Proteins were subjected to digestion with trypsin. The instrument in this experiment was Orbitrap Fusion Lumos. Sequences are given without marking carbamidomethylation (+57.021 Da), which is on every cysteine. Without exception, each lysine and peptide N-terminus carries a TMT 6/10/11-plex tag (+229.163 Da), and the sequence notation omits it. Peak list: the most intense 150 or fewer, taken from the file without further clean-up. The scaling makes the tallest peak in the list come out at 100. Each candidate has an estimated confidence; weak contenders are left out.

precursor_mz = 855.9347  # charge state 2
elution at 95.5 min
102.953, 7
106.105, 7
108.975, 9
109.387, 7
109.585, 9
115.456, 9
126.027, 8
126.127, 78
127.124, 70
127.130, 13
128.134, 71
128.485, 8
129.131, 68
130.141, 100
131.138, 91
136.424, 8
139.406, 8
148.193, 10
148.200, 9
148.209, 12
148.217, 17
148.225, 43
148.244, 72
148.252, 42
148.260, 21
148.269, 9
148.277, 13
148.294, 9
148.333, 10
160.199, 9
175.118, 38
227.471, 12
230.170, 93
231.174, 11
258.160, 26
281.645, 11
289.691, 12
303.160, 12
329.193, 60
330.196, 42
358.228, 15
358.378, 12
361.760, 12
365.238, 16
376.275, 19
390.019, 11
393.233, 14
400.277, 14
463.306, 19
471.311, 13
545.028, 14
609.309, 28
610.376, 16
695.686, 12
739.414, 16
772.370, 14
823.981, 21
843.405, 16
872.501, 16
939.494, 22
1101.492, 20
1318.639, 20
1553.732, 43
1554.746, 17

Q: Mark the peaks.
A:
reporter: 130.141
cleaved tag: 230.170
reporter: 131.138
reporter: 126.127
reporter: 128.134
reporter: 127.124
reporter: 129.131
b3+: 609.309
y6+: 939.494
y9+: 1318.639
b7+: 1101.492
y2+: 463.306
y1+: 376.275
y4+: 739.414
b5+: 843.405
a1+: 365.238
y3+: 610.376
b4+: 772.370
b1+: 393.233
reporter: 127.130
cleaved tag M+1: 231.174

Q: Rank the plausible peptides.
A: YSEYAEEFSK
Confidence: high

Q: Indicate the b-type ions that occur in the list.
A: b1, b3, b4, b5 and b7.

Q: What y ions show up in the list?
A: y1, y2, y3, y4, y6 and y9.

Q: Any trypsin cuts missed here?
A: Missed cleavages: none.